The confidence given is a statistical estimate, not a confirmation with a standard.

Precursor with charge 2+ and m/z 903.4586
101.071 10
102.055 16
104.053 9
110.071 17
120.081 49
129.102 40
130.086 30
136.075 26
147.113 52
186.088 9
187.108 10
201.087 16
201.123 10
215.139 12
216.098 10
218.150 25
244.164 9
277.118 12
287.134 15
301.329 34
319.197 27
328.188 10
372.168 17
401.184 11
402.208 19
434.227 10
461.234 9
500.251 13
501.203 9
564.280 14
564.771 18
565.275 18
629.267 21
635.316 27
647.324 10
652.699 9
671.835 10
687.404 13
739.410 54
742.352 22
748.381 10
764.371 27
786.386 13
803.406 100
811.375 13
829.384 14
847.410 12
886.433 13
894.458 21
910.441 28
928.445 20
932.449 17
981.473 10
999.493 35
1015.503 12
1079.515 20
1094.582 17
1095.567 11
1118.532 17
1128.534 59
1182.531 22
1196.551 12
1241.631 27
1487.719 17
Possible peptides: {"IPRNELLEEFMDTAK": 0.90}
Modified residues: none | Molecular formula: C79H128N20O26S | Calculated monoisotopic mass: 1804.9029 Da | Precursor error: -0.2 ppm | Matched intensity: 25% | Organism: Mus musculus | Measured neutral mass: 1804.903 Da | Order not fixed by the main ion series: I1-E9, F10-M11
Assignments:
ion	m/z
y1	147.113
y2	218.150
y3	319.197
y4	434.227
b9	1094.582
b12	1487.719
y1-H2O	129.102
y1-NH3	130.086
y2-NH3	201.123
prec-H2O 2+	894.458
immonium E	102.055
immonium M	104.053
immonium F	120.081
Likely co-fragmented peptide: AYHEQLSVAEITNACFEPANQM[Oxidation]VK/3 at m/z 903.76, with b3 372.168, b5 629.267, y5 635.316, b6 742.352, y7 803.406, b7 829.384, y8 932.449, b9 999.493, y9 1079.515, b10 1128.534, y10 1182.531

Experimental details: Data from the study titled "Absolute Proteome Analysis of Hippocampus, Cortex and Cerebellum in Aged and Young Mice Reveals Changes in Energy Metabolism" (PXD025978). The sample originates from Mus musculus. The sample: strain: C57BL/10J; extract: SDS lysate, MED FASP LysC and trypsin digest. Cleavage enzyme: trypsin. Instrument used: Q Exactive HF. Fragmentation used: HCD.